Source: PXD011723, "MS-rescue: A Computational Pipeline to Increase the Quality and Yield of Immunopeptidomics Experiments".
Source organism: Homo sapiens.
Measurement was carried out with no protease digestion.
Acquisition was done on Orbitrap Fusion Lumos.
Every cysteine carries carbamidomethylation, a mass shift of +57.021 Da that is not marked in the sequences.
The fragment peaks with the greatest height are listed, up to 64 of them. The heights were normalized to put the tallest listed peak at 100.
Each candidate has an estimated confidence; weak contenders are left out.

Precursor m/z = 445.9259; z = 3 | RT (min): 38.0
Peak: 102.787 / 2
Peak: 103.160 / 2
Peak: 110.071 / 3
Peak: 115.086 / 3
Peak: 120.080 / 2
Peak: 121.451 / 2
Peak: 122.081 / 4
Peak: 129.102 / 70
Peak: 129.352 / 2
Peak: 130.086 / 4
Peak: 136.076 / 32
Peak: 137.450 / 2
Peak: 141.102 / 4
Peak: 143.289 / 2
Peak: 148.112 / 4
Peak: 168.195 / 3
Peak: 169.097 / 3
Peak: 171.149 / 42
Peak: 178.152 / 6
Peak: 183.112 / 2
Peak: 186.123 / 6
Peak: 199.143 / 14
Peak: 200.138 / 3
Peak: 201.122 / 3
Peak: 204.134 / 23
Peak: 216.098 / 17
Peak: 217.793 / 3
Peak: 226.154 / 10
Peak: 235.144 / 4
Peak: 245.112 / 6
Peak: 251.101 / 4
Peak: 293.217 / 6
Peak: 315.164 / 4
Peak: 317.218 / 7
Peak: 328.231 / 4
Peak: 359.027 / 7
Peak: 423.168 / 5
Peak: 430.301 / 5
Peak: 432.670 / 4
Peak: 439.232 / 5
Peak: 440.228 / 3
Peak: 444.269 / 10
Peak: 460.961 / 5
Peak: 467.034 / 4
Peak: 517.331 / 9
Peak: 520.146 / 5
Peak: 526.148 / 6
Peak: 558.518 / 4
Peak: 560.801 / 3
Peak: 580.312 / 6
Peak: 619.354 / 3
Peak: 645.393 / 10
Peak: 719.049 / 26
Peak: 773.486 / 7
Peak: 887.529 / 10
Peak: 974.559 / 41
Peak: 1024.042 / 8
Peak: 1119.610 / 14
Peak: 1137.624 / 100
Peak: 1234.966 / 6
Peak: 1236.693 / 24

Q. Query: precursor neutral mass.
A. 1334.756 Da, found by subtracting 1.00728 from the m/z and multiplying the difference by 3.

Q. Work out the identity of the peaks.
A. y1-H2O 129.102 | y1-NH3 130.086 | immonium Y 136.076 | a2 171.149 | internal SL-H2O 183.112 | y2-H2O 186.123 | b2 199.143 | internal SL 201.122 | y2 204.134 | internal QS 216.098 | internal YS 251.101 | y3 317.218 | y4 430.301 | y8^2 444.269 | y5 517.331 | y10-NH3^2 560.801 | y6 645.393 | y7 773.486 | y8 887.529 | y9 974.559 | y10-H2O 1119.610 | y10 1137.624 | y11 1236.693

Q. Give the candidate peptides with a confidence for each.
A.
#1 VVYSNKQSLLGK	0.99

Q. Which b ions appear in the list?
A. b2.

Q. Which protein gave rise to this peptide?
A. Endosome/lysosome-associated apoptosis and autophagy regulator family member 2 (ELAPOR2, A8MWY0), residues 992 to 1003.

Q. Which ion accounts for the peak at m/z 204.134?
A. m/z 204.134: y2, the last 2 residues (GK), charge 1+.